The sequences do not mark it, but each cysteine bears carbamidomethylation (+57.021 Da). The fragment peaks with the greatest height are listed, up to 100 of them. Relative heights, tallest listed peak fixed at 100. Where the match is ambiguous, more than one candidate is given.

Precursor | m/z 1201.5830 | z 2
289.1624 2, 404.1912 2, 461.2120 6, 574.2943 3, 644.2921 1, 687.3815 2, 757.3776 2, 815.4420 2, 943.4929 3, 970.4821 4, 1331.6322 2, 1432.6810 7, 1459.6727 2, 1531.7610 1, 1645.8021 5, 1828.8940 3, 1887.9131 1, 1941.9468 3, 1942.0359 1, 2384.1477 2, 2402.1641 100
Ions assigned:
| m/z | ion |
|---|---|
| 289.1624 | y2+ |
| 404.1912 | y3+ |
| 461.2120 | y4+ |
| 574.2943 | y5+ |
| 644.2921 | b6+ |
| 687.3815 | y6+ |
| 757.3776 | b7+ |
| 815.4420 | y7+ |
| 943.4929 | y8+ |
| 970.4821 | b9+ |
| 1331.6322 | y11+ |
| 1432.6810 | y12+ |
| 1459.6727 | b13+ |
| 1531.7610 | y13+ |
| 1645.8021 | y14+ |
| 1828.8940 | b16+ |
| 1887.9131 | y16+ |
| 1941.9468 | b17+ |
| 2402.1641 | prec+ |
Peptide: DTLGQEINVTCEVQQLLGN[Deamidated]NR, 0.95
Elemental formula: C98H164N30O38S; Calculated monoisotopic mass: 2401.1544 Da; Precursor error: -1.2 ppm; Explained intensity: 98%; Bonds covered: 13 of 20; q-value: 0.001; Neutral mass: 2401.151 Da; Residues the ladder does not order: D1-Q5, C11-V13, N20-R21

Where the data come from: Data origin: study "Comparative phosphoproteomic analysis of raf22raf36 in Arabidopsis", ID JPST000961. In terms of species, the sample is from Arabidopsis thaliana. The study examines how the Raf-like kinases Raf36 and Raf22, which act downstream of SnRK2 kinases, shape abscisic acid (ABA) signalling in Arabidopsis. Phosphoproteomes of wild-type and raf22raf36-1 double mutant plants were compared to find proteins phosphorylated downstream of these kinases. Protease used: trypsin. Instrument: TripleTOF 5600.